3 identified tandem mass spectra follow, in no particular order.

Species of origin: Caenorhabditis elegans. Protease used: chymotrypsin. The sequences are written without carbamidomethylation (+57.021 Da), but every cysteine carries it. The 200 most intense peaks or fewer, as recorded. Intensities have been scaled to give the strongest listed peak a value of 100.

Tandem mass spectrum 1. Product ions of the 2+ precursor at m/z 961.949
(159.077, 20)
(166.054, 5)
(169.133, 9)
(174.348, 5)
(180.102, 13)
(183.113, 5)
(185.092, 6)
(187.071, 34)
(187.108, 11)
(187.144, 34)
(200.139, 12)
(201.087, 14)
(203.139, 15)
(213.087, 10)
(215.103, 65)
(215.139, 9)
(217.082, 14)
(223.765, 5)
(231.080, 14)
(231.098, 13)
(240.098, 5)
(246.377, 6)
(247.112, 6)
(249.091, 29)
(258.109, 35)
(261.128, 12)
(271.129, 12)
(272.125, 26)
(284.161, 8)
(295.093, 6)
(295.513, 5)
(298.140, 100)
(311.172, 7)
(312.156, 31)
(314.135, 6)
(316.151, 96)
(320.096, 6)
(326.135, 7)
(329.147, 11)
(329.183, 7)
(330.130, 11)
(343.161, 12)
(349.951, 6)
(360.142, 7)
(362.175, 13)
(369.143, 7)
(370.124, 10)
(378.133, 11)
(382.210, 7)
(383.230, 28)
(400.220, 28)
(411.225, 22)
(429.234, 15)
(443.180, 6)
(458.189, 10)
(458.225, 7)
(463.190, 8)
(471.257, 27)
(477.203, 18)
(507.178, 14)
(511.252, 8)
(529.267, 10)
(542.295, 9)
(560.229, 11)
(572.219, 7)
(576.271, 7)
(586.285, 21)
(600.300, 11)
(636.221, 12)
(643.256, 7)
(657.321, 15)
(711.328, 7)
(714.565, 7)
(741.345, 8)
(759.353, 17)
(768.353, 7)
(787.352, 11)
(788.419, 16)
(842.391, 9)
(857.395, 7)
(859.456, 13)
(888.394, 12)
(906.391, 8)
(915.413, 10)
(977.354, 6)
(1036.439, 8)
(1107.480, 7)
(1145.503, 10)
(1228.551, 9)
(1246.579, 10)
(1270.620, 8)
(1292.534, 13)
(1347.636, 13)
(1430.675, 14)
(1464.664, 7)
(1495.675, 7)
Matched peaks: 203.139 = y(2) +AL, 788.419 = y(8), 859.456 = y(9) +A, 1246.579 = y(12) +EEE, 1347.636 = y(13) +T, 215.103 = b(2) +VD, 316.151 = b(3) +T, 429.234 = b(4) +I, 576.271 = b(5) +M[+15.9949], 1430.675 = y(14)-CH4SO, 298.140 = b(3)-H2O, 411.225 = b(4)-H2O, 1270.620 = b(12)-CH4SO, 187.108 = a(2), 258.109 = internal AAD, 272.125 = internal AEA, 311.172 = internal EAK-H2O, 329.147 = internal AADA, 329.183 = internal EAK, 330.130 = internal EEA, 343.161 = internal AEAA, 360.142 = internal TEE, 362.175 = internal TIM[+15.9949], 378.133 = internal M[+15.9949]TE, 400.220 = internal EAKA, 458.225 = internal EEAK, 477.203 = internal DTIM[+15.9949], 507.178 = internal M[+15.9949]TEE
Interpretation: VDTIM[+15.9949]TEEEAKAEAADAL
Confidence: 0.90
Alternative assignments: -
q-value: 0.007
Order not shown by the fragments: V1-D2, K11-D16, A17-L18

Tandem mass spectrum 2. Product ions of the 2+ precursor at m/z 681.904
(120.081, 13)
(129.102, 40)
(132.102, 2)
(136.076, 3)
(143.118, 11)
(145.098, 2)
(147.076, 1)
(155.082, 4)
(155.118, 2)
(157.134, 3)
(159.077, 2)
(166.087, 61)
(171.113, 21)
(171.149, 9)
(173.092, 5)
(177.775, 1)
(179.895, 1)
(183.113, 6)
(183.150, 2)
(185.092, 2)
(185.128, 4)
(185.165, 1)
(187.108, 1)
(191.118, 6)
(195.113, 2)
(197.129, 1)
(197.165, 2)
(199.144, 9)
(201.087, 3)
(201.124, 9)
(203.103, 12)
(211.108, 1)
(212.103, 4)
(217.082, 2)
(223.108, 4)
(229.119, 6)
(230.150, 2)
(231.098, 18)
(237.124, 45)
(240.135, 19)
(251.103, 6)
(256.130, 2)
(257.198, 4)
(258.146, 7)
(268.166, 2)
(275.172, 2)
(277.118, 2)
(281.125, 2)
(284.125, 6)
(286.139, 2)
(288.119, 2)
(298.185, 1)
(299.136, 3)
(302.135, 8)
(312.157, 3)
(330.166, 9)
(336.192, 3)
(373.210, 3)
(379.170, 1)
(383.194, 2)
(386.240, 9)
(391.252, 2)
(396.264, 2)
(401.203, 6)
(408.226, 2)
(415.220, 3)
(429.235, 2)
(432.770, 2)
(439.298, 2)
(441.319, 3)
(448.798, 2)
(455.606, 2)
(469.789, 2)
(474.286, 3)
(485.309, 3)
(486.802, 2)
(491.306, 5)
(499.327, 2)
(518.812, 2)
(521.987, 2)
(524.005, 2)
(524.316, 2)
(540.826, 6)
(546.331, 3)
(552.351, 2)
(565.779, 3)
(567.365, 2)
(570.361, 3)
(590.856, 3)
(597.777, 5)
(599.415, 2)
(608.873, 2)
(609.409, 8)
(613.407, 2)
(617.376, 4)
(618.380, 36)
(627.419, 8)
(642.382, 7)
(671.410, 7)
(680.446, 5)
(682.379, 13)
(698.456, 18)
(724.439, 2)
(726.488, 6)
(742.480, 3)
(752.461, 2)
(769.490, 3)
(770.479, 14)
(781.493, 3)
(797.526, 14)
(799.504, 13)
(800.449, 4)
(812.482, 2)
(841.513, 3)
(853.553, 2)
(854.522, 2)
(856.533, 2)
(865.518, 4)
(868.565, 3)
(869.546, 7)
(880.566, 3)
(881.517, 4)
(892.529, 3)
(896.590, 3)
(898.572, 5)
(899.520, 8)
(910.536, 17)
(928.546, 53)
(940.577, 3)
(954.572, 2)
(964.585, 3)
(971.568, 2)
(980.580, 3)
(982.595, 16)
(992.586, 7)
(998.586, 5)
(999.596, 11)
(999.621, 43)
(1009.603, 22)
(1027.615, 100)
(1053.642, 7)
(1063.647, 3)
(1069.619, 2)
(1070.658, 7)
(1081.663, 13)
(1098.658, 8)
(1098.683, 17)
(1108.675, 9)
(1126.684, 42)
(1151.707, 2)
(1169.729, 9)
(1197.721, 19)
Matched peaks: 166.087 = y(1) +F, 237.124 = y(2) +A, 336.192 = y(3) +V, 258.146 = b(2) +KE, 386.240 = b(3) +K, 627.419 = b(5) +KL, 698.456 = b(6) +A, 799.504 = b(7) +T, 928.546 = b(8) +E, 1027.615 = b(9) +V, 1126.684 = b(10) +V, 1197.721 = b(11) +A, 240.135 = b(2)-H2O, 609.409 = b(5)-H2O, 781.493 = b(7)-H2O, 391.252 = b(7)-H2O^2, 910.536 = b(8)-H2O, 1009.603 = b(9)-H2O, 1108.675 = b(10)-H2O, 590.856 = b(11)-NH3^2, 230.150 = a(2), 999.621 = a(9), 1098.683 = a(10), 1169.729 = a(11), 143.118 = internal VA-CO, 145.098 = internal AT-CO, 155.082 = internal AT-H2O, 157.134 = internal LA-CO, 171.113 = internal VA, 171.149 = internal VV-CO, 173.092 = internal AT, 185.128 = internal LA, 199.144 = internal VV, 201.124 = internal EV-CO, 203.103 = internal TE-CO, 211.108 = internal EV-H2O, 229.119 = internal EV, 231.098 = internal TE, 257.198 = internal KK, 284.125 = internal ATE-H2O, 302.135 = internal ATE, 312.157 = internal TEV-H2O, 330.166 = internal TEV, 401.203 = internal ATEV, 415.220 = internal LATE, 429.235 = internal TEVV, 441.319 = internal KKLA, 499.327 = internal EKKL, 120.081 = immonium F
Interpretation: KEKKLATEVVAF
Confidence: 0.99
Alternative assignments: -
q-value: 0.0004
Order not shown by the fragments: K1-E2, K4-L5

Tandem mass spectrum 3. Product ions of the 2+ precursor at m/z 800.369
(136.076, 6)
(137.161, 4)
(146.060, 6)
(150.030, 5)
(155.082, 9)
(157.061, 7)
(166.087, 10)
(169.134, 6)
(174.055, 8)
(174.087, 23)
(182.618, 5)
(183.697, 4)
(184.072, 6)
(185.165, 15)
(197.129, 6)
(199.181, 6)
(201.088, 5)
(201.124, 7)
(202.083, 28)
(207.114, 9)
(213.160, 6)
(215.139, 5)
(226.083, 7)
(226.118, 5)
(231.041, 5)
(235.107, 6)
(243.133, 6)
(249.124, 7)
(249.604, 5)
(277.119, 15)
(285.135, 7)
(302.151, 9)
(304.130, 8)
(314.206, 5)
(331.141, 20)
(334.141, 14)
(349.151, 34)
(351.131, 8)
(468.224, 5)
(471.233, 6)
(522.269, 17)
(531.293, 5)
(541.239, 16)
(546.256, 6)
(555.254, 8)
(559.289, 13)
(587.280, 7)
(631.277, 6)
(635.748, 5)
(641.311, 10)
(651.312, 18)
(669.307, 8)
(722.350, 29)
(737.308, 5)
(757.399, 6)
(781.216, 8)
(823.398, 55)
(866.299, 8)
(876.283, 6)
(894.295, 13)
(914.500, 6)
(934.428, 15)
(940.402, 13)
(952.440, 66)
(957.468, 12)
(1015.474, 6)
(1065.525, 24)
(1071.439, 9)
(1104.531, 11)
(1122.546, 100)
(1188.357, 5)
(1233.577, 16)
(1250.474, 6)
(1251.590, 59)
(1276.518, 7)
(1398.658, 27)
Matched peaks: 166.087 = y(1) +F, 522.269 = y(4) +REA, 651.312 = y(5) +E, 722.350 = y(6) +A, 823.398 = y(7) +T, 952.440 = y(8) +E, 1065.525 = y(9) +L, 1122.546 = y(10) +G, 1251.590 = y(11) +E, 1398.658 = y(12) +F, 202.083 = b(2) +NS, 349.151 = b(3) +F, 934.428 = y(8)-H2O, 1104.531 = y(10)-H2O, 1233.577 = y(11)-H2O, 184.072 = b(2)-H2O, 331.141 = b(3)-H2O, 631.277 = b(6)-NH3, 174.087 = a(2), 201.088 = internal AE, 207.114 = internal SF-CO, 215.139 = internal LE-CO, 235.107 = internal SF, 243.133 = internal LE, 249.124 = internal FE-CO, 277.119 = internal FE, 334.141 = internal FEG
Interpretation: NSFEGLETAEREAF
Confidence: 0.99
Alternative assignments: -
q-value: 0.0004
Order not shown by the fragments: N1-S2, R11-A13